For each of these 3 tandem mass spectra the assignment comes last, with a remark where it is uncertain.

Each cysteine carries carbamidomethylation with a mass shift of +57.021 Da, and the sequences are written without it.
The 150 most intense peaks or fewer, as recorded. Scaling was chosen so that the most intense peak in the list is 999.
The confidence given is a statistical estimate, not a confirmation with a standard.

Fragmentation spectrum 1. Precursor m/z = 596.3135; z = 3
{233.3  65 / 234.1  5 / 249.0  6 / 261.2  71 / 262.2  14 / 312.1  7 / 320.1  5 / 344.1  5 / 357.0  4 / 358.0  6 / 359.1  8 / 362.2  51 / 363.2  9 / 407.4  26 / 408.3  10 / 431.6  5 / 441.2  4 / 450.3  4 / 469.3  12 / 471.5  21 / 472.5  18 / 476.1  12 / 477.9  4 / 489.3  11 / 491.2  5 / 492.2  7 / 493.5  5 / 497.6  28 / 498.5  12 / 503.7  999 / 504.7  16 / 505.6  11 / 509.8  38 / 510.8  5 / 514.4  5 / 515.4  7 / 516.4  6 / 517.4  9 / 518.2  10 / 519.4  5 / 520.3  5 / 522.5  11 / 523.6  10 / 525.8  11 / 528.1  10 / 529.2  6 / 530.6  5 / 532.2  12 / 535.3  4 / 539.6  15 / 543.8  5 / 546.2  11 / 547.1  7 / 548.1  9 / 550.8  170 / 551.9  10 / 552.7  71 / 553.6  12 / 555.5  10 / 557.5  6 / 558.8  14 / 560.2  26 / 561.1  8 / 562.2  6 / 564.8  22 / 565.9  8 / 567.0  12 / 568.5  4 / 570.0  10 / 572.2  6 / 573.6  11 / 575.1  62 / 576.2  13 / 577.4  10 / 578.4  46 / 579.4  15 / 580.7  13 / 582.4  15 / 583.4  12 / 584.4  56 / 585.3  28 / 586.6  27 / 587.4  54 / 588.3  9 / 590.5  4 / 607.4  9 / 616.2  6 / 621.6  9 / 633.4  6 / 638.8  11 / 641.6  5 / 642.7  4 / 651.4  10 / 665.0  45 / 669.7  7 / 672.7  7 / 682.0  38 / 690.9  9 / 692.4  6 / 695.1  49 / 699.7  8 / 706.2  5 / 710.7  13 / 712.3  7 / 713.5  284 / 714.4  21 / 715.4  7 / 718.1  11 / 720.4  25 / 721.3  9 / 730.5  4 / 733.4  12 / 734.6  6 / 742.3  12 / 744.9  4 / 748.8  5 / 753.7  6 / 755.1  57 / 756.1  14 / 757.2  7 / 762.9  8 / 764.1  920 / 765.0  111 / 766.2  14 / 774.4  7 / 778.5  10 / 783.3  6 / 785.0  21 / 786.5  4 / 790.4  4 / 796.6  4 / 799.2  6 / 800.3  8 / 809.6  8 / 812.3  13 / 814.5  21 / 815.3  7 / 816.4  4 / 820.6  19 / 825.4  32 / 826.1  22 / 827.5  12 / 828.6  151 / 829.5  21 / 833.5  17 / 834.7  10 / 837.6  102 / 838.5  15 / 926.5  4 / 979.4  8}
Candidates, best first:
* LFTPSIADKYEDLFK [0.99]
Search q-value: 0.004 | Protein: monodehydroascorbate reductase (NADH) (KP509_35G042000, A0A8T2QGE2)
Fragment matches: 233.3 [a_2]; 261.2 [b_2]; 362.2 [b_3]; 363.2 [b_3 iso1]; 407.4 [y_3]; 408.3 [y_3 iso1]; 503.7 [y_13-H2O³⁺]; 564.8 [y_9²⁺]; 665.0 [y_11²⁺]; 713.5 [y_12²⁺]; 764.1 [y_13²⁺]; 814.5 [y_6]; 828.6 [y_14-H2O²⁺]; 837.6 [y_14²⁺]

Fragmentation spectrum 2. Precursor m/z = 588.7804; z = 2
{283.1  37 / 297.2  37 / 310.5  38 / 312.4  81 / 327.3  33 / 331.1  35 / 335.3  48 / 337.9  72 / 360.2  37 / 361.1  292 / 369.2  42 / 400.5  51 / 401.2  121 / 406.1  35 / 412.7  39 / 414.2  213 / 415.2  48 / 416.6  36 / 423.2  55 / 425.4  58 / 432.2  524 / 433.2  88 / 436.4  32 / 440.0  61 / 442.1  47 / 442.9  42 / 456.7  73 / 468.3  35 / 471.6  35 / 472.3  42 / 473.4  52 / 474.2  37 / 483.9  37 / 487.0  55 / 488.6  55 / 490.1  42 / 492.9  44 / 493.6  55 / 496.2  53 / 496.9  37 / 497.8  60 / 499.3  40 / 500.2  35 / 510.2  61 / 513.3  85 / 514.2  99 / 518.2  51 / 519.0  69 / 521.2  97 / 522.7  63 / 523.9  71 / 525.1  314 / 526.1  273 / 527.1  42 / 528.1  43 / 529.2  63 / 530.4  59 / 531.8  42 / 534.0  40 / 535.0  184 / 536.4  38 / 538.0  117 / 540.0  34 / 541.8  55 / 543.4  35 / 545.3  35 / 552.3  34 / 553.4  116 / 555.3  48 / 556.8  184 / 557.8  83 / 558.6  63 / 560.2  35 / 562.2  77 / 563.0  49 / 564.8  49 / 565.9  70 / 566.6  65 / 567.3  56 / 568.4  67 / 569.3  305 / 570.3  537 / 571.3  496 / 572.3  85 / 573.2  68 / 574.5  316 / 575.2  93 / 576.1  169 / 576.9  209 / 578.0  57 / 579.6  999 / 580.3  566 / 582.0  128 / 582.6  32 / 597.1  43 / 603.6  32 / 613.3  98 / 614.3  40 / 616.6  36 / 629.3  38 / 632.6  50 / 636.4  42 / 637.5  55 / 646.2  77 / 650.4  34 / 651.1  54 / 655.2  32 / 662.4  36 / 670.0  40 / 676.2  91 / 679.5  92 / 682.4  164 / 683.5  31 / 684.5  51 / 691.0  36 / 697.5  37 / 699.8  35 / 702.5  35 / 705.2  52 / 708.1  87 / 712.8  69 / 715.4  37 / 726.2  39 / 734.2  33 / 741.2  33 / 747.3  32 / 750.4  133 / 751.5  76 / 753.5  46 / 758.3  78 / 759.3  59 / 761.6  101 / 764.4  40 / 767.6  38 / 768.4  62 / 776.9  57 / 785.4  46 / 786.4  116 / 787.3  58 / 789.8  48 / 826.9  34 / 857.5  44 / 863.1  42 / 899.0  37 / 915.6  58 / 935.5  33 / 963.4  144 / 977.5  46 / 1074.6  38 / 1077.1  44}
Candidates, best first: not identified

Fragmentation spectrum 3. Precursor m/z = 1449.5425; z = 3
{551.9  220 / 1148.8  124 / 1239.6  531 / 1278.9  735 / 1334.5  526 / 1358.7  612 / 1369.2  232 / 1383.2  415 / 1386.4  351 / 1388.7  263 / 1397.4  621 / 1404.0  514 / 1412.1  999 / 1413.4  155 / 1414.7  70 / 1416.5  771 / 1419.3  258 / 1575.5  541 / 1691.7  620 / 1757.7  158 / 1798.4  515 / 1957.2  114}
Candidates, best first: unassigned

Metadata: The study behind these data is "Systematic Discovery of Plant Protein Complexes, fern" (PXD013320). Source organism: Ceratopteris richardii. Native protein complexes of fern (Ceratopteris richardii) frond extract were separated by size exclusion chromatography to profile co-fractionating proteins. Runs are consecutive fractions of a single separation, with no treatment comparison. enzyme=trypsin. Instrument for these spectra: Orbitrap Fusion. The fragment scans are low resolution (about ±0.5 m/z).